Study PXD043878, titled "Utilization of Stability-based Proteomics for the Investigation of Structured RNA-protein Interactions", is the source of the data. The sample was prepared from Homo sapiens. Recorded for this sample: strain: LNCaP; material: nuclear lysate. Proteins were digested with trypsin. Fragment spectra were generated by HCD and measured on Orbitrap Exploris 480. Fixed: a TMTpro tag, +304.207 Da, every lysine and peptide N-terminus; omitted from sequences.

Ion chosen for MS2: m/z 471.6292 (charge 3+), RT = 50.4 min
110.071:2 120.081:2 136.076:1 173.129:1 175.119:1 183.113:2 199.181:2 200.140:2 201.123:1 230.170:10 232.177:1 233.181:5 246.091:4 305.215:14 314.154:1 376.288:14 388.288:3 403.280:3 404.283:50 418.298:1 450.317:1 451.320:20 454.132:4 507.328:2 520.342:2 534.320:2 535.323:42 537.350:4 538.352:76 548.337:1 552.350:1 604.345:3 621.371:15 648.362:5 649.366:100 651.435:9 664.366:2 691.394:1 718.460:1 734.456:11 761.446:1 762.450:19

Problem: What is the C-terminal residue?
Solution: K = lysine.

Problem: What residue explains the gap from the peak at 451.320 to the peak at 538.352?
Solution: Observed 87.032, residue mass 87.032, matched to serine (S).

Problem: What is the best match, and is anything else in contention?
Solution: VMNLISK
Confidence: confident, 99%

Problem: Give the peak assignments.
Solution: internal-IS-CO at 173.13 | internal-IS-H2O at 183.11 | internal-IS at 201.12 | internal-MN at 246.09 | cleaved tag at 305.22 | a1 at 376.29 | b1 at 404.28 | y1 at 451.32 | a2 at 507.33 | y2-H2O at 520.34 | b2 at 535.32 | y2 at 538.35 | a3 at 621.37 | b3 at 649.37 | y3 at 651.44 | a4 at 734.46 | b4 at 762.45